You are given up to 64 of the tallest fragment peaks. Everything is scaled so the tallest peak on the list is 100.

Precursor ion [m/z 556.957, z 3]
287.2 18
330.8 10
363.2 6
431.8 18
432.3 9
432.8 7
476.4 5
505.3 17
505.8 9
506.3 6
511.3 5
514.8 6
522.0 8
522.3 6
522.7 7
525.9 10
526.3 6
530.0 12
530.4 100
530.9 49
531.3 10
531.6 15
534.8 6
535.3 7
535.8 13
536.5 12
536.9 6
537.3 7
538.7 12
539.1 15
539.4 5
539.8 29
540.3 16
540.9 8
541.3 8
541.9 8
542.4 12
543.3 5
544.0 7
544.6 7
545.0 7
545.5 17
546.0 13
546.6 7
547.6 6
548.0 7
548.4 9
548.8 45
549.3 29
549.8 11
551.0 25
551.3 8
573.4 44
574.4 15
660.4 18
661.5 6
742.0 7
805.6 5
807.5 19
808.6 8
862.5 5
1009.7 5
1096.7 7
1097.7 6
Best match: none found
Neutral mass: 1667.849 Da

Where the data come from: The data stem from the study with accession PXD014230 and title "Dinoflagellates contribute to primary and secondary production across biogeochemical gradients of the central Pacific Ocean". Sample details: organism: marine plankton community; material: particulate biomass on filter; setting: 200 m depth; station: 5. The peptides come from proteins digested with trypsin. Mass spectrometer: Orbitrap Fusion. The fragment scans are low resolution (about ±0.5 m/z).